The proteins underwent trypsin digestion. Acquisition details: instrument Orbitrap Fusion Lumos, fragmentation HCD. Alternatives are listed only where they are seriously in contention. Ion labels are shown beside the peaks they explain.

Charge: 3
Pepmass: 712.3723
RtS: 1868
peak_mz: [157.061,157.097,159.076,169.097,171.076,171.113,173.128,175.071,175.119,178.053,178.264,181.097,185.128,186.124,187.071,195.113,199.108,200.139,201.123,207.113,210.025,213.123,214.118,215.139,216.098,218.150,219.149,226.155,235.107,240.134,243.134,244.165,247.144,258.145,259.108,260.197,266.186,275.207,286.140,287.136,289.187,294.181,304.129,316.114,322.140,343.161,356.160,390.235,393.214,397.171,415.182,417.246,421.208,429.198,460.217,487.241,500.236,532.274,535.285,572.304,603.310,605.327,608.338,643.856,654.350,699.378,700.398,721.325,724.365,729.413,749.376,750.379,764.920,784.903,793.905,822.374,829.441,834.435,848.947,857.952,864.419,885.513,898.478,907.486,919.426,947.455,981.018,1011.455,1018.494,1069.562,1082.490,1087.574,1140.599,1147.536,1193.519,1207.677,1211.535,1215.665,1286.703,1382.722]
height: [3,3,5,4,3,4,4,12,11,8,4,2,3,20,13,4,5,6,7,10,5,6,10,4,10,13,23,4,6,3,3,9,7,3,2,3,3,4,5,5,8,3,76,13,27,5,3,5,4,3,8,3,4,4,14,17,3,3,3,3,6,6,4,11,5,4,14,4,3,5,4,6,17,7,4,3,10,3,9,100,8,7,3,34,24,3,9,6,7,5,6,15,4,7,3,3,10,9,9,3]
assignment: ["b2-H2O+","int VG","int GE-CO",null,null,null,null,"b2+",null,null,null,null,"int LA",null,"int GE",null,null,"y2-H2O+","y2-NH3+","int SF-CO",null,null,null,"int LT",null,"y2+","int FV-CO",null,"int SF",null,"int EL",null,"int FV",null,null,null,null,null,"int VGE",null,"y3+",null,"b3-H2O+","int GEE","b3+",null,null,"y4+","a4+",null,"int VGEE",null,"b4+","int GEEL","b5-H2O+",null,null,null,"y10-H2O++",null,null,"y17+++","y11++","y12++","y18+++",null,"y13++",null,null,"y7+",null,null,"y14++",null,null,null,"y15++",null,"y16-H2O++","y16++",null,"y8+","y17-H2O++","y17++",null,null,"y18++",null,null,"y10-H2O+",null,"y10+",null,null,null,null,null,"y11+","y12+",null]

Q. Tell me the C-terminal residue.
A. Lysine, i.e. K.

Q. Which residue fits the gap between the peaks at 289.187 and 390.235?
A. The separation is 101.048, consistent with threonine (T) at residue mass 101.048.

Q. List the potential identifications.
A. SSFVGEELAKSDRPELTAAK (almost certain, 99%)